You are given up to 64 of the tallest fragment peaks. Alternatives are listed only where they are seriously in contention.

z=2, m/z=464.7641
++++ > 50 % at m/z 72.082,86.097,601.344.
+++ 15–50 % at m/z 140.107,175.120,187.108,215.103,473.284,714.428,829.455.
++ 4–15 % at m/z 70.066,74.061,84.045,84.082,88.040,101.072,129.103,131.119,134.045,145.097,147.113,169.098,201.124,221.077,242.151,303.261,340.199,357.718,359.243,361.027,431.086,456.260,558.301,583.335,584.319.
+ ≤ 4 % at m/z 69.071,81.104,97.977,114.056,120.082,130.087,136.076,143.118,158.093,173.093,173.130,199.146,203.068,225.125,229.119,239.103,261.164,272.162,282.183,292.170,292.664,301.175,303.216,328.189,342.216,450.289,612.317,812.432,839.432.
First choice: VDIQNK(prop)R
P(correct): 90%
Calculated monoisotopic mass: 927.5138 Da; Error: -0.1 ppm; Cleavages seen: 6 of 6; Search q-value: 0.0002; Precursor neutral mass: 927.514 Da
Marked peaks: 72.082 -> immonium V, 84.045 -> immonium Q-NH3, 86.097 -> immonium L/I, 88.040 -> immonium D, 101.072 -> immonium Q, 158.093 -> y1-NH3, 175.120 -> y1, 187.108 -> a2, 201.124 -> internal DI-CO, 215.103 -> b2, 229.119 -> internal DI, 242.151 -> internal IQ, 292.664 -> y4-NH3^2, 301.175 -> y4^2, 328.189 -> b3, 342.216 -> y2-NH3, 357.718 -> y5^2, 359.243 -> y2, 456.260 -> y3-NH3, 473.284 -> y3, 583.335 -> y4-H2O, 584.319 -> y4-NH3, 601.344 -> y4, 714.428 -> y5, 812.432 -> y6-NH3, 829.455 -> y6

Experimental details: Taxonomy: Homo sapiens. Sample conditions: strain: U2OS; material: cells (histone gel bands from total extract). The sample was digested using trypsin. How were the spectra acquired? On Q Exactive HF, using HCD.